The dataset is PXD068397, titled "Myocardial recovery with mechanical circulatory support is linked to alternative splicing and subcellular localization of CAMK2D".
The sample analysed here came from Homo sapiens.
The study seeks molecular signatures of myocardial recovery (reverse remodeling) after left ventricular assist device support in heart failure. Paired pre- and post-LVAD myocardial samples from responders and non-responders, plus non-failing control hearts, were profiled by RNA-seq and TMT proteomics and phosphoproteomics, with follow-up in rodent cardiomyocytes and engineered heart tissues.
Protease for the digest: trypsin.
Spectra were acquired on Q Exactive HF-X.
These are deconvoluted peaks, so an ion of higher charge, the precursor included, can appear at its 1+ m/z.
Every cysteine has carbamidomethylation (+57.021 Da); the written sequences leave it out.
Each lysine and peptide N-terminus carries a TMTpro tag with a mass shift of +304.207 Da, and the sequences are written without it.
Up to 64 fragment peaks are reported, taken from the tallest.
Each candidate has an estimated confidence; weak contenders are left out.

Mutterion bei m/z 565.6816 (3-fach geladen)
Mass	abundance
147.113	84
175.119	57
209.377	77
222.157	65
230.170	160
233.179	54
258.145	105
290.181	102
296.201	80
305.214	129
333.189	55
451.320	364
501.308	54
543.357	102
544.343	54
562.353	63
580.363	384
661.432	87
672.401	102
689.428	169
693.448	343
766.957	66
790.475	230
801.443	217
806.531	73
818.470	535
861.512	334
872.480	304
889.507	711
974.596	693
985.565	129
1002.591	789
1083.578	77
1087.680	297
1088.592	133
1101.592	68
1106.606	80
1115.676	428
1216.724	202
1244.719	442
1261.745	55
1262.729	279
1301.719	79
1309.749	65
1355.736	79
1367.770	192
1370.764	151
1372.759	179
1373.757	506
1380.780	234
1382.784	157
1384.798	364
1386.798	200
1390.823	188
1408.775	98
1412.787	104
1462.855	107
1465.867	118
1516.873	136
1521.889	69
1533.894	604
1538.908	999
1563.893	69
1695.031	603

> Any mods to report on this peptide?
No reportable modification.

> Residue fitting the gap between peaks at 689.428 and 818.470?
Taking the difference yields 129.042, in agreement with glutamate (E), residue mass 129.043.

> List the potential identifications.
- RVEEAILEK (secure, 99%)

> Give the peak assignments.
1002.591  b6
889.507  b5
974.596  a6
1695.031  parent
818.470  b4
1244.719  b8
1115.676  b7
580.363  y2
451.320  y1
693.448  y3
861.512  a5
872.480  b5-NH3
1087.680  a7
790.475  a4
801.443  b4-NH3
1216.724  a8
689.428  b3
985.565  b6-NH3
305.214  whole tag
543.357  b2-NH3
672.401  b3-NH3
661.432  a3
806.531  y4
562.353  y2-H2O

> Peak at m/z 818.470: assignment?
The ion b4 gives the peak at m/z 818.470; it corresponds to the first 4 residues (RVEE), charge 1+.

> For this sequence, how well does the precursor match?
The calculated value is m/z 565.6814, and the resulting error is +0.4 ppm.